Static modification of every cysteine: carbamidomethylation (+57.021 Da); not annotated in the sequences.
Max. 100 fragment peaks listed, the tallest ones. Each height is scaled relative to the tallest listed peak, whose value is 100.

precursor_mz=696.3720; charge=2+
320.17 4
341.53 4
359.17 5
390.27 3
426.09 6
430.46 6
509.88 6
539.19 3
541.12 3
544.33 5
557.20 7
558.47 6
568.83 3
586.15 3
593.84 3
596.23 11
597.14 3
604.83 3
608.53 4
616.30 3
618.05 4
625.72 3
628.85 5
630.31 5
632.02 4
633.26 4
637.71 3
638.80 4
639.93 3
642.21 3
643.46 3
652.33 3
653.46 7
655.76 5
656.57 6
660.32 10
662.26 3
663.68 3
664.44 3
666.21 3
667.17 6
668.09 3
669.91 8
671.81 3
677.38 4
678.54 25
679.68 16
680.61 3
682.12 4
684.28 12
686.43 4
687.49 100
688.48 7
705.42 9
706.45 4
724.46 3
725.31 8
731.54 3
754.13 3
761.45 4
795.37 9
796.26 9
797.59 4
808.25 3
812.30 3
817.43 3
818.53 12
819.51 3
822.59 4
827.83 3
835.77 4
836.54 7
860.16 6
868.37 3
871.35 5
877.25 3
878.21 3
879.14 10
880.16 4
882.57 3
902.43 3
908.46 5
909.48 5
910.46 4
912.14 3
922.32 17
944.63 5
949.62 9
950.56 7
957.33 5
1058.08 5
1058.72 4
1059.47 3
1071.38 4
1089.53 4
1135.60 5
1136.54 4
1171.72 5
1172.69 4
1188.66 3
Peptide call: QQGEMLFQILGK (0.99)
PTMs: none
Formula: C62H102N16O18S
Monoisotopic mass: 1390.7279 Da
Intensity explained: 30%
Cleavages seen: 7 of 11
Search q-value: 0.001
Protein: Divinyl chlorophyllide a 8-vinyl-reductase, chloroplastic (KP509_11G033800, A0A8T2TNN2)
Residues whose order the peaks leave open: G3-E4, G11-K12
Identified fragments: 430.46 [y(4)] | 557.20 [b(5)-NH3] | 558.47 [y(5)] | 687.49 [prec-H2O++] | 705.42 [y(6)] | 706.45 [y(6) 13C] | 817.43 [b(7)-NH3] | 818.53 [y(7)] | 819.51 [y(7) 13C] | 949.62 [y(8)] | 950.56 [y(8) 13C] | 1135.60 [y(10)] | 1171.72 [b(10)-NH3] | 1172.69 [b(10)-NH3 13C] | 1188.66 [b(10)]

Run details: The origin of the sample is Ceratopteris richardii. Experimental condition: run type: fraction series; material: frond extract; extract: native extract, size exclusion chromatography. Peptides were generated by digestion with trypsin. The data come from Orbitrap Fusion. The fragment scans are low resolution (about ±0.5 m/z).